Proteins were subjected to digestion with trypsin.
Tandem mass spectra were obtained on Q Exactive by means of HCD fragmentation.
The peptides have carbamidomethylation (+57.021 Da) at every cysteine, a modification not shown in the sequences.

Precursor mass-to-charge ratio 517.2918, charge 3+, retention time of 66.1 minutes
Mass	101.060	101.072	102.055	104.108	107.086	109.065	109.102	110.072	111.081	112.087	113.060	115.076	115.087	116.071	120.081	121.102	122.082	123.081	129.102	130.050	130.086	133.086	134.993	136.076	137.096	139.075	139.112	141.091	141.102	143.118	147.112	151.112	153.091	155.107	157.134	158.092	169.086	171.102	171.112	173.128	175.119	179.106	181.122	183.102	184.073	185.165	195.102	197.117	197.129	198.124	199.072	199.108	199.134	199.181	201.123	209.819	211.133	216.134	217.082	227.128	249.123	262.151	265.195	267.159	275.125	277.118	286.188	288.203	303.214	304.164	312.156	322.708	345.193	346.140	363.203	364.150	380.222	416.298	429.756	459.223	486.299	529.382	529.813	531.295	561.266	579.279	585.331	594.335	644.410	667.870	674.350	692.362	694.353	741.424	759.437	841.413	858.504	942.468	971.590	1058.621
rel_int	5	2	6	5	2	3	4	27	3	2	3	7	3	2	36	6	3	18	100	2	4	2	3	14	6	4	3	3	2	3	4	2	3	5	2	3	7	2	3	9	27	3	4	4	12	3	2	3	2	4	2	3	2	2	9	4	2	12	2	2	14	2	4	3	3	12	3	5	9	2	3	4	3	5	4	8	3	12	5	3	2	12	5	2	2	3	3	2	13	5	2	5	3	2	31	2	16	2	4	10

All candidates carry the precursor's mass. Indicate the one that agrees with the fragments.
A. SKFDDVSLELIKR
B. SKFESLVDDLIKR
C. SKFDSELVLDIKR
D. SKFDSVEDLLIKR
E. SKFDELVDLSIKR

Which one? B, SKFESLVDDLIKR.

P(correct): 0.99
Peak assignments: 120.081: imm(F), 759.437: y6+, 175.119: y1+, 858.504: y7+, 644.410: y5+, 216.134: b2+, 416.298: y3+, 529.382: y4+, 1058.621: y9+, 303.214: y2+, 364.150: internal FES, 102.055: imm(E), 346.140: internal FES-H2O, 529.813: y9++, 667.870: y11++, 429.756: y7++, 692.362: b6+, 971.590: y8+, 322.708: y5++, 198.124: b2-H2O+, 363.203: b3+, 265.195: y4++, 380.222: y6++, 199.108: b2-NH3+, 585.331: y10-H2O++, 345.193: b3-H2O+, 158.092: y1-NH3+, 579.279: b5+, 286.188: y2-NH3+, 674.350: b6-H2O+, 594.335: y10++, 561.266: b5-H2O+, 112.087: imm(R-NH3), 741.424: y6-H2O+, 486.299: y8++